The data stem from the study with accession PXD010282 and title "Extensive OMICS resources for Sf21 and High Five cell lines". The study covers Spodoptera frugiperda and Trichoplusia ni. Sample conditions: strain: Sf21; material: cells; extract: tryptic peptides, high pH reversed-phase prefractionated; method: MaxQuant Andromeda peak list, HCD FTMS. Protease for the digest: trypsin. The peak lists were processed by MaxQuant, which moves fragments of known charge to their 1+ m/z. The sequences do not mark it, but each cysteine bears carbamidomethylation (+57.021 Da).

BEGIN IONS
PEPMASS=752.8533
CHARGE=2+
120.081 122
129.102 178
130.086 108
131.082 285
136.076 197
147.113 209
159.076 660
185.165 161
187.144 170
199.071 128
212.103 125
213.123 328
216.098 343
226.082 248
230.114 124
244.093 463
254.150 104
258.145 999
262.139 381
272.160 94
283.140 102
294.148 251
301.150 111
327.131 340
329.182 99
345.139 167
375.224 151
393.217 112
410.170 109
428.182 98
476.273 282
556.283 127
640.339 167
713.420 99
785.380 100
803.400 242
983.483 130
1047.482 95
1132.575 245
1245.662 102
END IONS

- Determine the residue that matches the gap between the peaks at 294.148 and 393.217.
  The gap amounts to 99.069; the matching residue is valine (V) at residue mass 99.068.

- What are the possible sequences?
  NETLDFTQYVM[Oxidation]K
Assignment confidence: confident, 99%

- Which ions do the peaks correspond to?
  120.081 → immonium F
129.102 → y1-H2O
130.086 → y1-NH3
136.076 → immonium Y
147.113 → y1
216.098 → a2
226.082 → b2-H2O
244.093 → b2
294.148 → y2
327.131 → b3-H2O
345.139 → b3
393.217 → y3
556.283 → y4
785.380 → y6
983.483 → y8-CH4SO
1047.482 → y8

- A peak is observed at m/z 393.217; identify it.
  m/z: 393.217 | Ion: y3 | Description: the last 3 residues (VMK), charge 1+

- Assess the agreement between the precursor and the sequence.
  +0.3 ppm, based on a calculated m/z of 752.8530.

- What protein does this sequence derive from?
  Small ribosomal subunit protein uS5m (LOC118275607, A0A2H1WPZ6, Spodoptera frugiperda), residues 351 to 362.

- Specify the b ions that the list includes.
  b2 and b3.